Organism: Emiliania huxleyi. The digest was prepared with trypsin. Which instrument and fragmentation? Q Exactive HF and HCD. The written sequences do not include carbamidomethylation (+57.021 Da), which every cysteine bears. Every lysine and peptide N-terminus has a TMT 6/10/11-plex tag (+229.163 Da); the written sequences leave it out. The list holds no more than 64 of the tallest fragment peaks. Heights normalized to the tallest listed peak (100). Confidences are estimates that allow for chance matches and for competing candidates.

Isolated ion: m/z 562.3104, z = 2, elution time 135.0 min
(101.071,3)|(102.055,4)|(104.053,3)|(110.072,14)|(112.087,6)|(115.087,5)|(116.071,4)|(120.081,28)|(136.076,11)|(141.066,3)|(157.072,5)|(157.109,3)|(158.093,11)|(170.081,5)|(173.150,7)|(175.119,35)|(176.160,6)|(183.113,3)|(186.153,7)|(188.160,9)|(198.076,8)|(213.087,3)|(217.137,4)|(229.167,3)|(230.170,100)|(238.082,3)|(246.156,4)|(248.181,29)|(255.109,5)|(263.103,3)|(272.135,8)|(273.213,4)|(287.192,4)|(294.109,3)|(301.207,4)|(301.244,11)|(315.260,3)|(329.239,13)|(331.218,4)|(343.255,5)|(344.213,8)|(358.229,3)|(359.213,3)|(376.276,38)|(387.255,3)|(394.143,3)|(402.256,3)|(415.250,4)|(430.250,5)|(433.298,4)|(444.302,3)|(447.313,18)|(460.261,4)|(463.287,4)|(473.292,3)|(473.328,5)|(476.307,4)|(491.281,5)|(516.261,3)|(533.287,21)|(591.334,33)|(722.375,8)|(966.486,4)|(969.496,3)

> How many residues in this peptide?
Peptide length = 7 residues.

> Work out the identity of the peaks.
y1 at 175.119 | y4 at 533.287 | b1 at 329.239 | b2 at 476.307 | b3 at 591.334 | b4 at 722.375 | y1-H2O at 157.109 | y1-NH3 at 158.093 | y2-NH3 at 272.135 | y4-NH3 at 516.261 | a1 at 301.244 | int(FDM) at 394.143 | imm(M) at 104.053 | imm(R-NH3) at 112.087 | imm(F) at 120.081 | whole tag at 230.170

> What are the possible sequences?
VFDMINR [95%]

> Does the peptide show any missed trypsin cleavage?
No site was missed.